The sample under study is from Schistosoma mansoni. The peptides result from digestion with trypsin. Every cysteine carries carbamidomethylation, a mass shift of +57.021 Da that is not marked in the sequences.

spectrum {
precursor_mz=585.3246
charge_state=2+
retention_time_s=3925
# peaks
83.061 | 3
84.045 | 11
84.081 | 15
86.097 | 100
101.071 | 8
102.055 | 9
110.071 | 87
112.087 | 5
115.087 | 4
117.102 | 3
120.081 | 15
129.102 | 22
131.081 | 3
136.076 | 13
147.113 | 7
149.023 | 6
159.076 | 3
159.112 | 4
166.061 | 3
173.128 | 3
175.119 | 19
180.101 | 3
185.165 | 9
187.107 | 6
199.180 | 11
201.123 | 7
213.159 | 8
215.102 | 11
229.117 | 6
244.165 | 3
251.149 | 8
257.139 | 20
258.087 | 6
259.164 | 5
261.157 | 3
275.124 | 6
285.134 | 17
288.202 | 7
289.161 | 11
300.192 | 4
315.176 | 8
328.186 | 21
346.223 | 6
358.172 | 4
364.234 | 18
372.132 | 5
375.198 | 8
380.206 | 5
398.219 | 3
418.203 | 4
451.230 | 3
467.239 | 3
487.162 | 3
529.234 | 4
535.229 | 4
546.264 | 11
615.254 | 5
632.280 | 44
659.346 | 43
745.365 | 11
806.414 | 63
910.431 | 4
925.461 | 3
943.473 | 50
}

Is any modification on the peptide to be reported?
Negative.

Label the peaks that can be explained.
[(86.10, "Imm-L/I"), (110.07, "Imm-H"), (806.41, "y7"), (943.47, "y8"), (659.35, "y6"), (257.14, "HF-CO internal"), (175.12, "y1"), (364.23, "b3"), (285.13, "HF internal"), (120.08, "Imm-F"), (84.05, "Imm-E-H2O"), (546.26, "y5"), (289.16, "y3"), (199.18, "a2"), (102.06, "Imm-E"), (101.07, "Imm-Q"), (251.15, "LH internal"), (346.22, "b3-H2O"), (112.09, "Imm-R-NH3"), (529.23, "y5-NH3"), (418.20, "y4"), (398.22, "LHF internal"), (925.46, "y8-H2O")]

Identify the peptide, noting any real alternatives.
1) LLHFLQEGGR - 99%
Probable second peptide in the scan: VDIVIPCNNK (2+), giving y1 147.11, b2 215.10, y2 261.16, b3 328.19, y3 375.20, y4 535.23, y5 632.28, y6 745.37